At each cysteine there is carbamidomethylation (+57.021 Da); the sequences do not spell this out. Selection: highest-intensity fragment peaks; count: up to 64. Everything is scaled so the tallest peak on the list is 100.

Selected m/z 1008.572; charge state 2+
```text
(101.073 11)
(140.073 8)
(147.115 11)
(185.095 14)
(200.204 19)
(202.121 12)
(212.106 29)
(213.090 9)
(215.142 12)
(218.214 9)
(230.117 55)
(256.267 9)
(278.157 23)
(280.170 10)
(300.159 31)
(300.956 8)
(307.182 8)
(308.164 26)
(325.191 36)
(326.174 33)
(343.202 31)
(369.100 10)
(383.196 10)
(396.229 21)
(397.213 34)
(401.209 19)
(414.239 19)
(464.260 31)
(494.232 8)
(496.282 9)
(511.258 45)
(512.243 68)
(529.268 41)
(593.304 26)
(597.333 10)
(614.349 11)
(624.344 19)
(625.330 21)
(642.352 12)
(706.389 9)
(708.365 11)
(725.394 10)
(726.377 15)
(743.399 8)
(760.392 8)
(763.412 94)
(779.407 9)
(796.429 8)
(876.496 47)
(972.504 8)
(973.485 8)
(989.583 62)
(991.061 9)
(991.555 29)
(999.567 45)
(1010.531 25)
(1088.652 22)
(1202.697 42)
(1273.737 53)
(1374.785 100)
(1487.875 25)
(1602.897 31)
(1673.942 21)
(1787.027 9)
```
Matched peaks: 147.115 = y1+ +K | 278.157 = y2+ +M | 464.260 = y4+ +SV | 593.304 = y5+ +E | 706.389 = y6+ +L | 763.412 = y7+ +G | 876.496 = y8+ +I | 989.583 = y9+ +L | 1088.652 = y10+ +V | 1202.697 = y11+ +N | 1273.737 = y12+ +A | 1374.785 = y13+ +T | 1487.875 = y14+ +I | 1602.897 = y15+ +D | 1673.942 = y16+ +A | 1787.027 = y17+ +L | 230.117 = b2+ +QT | 343.202 = b3+ +L | 414.239 = b4+ +A | 529.268 = b5+ +D | 642.352 = b6+ +I | 743.399 = b7+ +T | 212.106 = b2-H2O+ | 213.090 = b2-NH3+ | 325.191 = b3-H2O+ | 326.174 = b3-NH3+ | 396.229 = b4-H2O+ | 397.213 = b4-NH3+ | 511.258 = b5-H2O+ | 512.243 = b5-NH3+ | 624.344 = b6-H2O+ | 625.330 = b6-NH3+ | 725.394 = b7-H2O+ | 726.377 = b7-NH3+ | 796.429 = b8-H2O+ | 1010.531 = b10-NH3+ | 101.073 = a1+ | 202.121 = a2+ | 999.567 = precursor-H2O++ | 215.142 = internal TL | 300.159 = internal LAD | 401.209 = internal TLAD
Match: QTLADITANVLIGLESVMK
Confidence: 0.99
Formula: C88H154N22O29S | Monoisotopic mass: 2015.0973 Da | Explained intensity: 84% | Cleavages seen: 16 of 18 | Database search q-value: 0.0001 | Taxon: Carnobacterium maltaromaticum | Precursor neutral mass: 2015.129 Da | Stretches of unproven order: Q1-T2, S16-V17

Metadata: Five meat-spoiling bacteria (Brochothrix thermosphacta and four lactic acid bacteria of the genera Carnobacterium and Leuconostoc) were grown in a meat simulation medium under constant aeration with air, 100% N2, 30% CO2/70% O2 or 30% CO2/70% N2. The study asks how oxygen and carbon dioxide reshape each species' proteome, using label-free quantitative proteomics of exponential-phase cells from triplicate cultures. Recorded for this sample: material: bacterial cells; medium: meat simulation medium; time: exponential growth phase. Peptides were produced with trypsin as the protease. Run on Q Exactive HF-X, fragmented with HCD.